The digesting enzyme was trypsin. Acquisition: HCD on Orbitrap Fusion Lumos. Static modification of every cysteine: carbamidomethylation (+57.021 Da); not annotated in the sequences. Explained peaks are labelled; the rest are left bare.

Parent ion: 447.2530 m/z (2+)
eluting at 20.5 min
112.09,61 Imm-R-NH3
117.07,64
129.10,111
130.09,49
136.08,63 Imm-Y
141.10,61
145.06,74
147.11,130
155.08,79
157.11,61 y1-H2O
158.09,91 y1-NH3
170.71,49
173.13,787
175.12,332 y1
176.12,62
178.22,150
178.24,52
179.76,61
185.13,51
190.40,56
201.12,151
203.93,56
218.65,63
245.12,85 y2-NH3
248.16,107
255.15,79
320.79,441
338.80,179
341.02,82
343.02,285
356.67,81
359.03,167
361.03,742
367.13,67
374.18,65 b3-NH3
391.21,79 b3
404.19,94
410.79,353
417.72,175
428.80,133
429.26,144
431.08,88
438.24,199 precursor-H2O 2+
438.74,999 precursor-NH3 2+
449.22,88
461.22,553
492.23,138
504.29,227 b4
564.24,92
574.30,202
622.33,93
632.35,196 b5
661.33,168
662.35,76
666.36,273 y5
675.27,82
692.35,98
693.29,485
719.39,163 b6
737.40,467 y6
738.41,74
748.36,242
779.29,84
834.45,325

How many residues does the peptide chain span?
Residue count: 7.

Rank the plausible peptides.
1. RAYLQSR - 99%

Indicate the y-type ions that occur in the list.
y1, y5 and y6.

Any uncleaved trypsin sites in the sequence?
Cleavage did not occur after R1; the total is 1.